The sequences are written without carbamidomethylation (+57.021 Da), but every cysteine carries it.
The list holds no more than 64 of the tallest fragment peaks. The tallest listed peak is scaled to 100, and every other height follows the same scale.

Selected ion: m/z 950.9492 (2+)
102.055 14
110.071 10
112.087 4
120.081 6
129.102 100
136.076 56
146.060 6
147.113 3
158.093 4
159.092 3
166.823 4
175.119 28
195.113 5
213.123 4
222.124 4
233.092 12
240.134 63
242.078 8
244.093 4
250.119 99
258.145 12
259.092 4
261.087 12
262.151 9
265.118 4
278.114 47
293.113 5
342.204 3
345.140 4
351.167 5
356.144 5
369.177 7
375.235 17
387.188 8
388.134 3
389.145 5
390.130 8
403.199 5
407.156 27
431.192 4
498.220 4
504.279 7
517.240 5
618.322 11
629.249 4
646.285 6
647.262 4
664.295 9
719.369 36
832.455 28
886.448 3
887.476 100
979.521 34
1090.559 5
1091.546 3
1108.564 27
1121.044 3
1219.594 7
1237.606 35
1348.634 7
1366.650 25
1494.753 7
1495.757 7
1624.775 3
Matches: {"NYEKEEEFLTNELSR": 0.99}
Precursor mass error: -0.6 ppm
Backbone bonds with an ion: 13 of 14
From protein: Coiled-coil domain-containing protein 6 (CCDC6, Q16204)
Protein positions: 133-147
Taxon: Homo sapiens
Precursor neutral mass: 1899.884 Da
Order not fixed by the main ion series: N1-Y2
Fragment annotation:
102.055 14 imm(E)
110.071 10 ?
112.087 4 imm(R-17)
120.081 6 imm(F)
129.102 100 ?
136.076 56 imm(Y)
146.060 6 ?
147.113 3 ?
158.093 4 y1-17
159.092 3 ?
166.823 4 ?
175.119 28 y1
195.113 5 ?
213.123 4 ?
222.124 4 ?
233.092 12 ?
240.134 63 int. EK-18
242.078 8 ?
244.093 4 int. NE
250.119 99 a2
258.145 12 int. EK
259.092 4 int. EE
261.087 12 b2-17
262.151 9 y2
265.118 4 int. YE-28
278.114 47 b2
293.113 5 int. YE
342.204 3 ?
345.140 4 int. TNE
351.167 5 ?
356.144 5 ?
369.177 7 int. EKE-18
375.235 17 y3
387.188 8 int. EKE
388.134 3 int. EEE
389.145 5 b3-18
390.130 8 b3-17
403.199 5 ?
407.156 27 b3
431.192 4 ?
498.220 4 ?
504.279 7 y4
517.240 5 b4-18
618.322 11 y5
629.249 4 ?
646.285 6 b5-18
647.262 4 b5-17
664.295 9 b5
719.369 36 y6
832.455 28 y7
886.448 3 ?
887.476 100 ?
979.521 34 y8
1090.559 5 y9-18
1091.546 3 y9-17
1108.564 27 y9
1121.044 3 ?
1219.594 7 y10-18
1237.606 35 y10
1348.634 7 y11-18
1366.650 25 y11
1494.753 7 y12
1495.757 7 y12 isotope
1624.775 3 ?

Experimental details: Species of origin: Homo sapiens. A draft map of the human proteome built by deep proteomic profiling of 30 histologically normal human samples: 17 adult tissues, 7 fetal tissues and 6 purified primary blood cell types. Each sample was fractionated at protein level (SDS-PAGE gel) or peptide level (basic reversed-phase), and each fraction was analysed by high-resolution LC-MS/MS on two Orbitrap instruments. Recorded for this sample: clinical group: histologically normal; time: adult; material: B cells; extract: basic reversed-phase peptide fractionation; method: basic reversed-phase fractionation, LTQ Orbitrap Velos; fraction: 17. The data were collected using HCD fragmentation.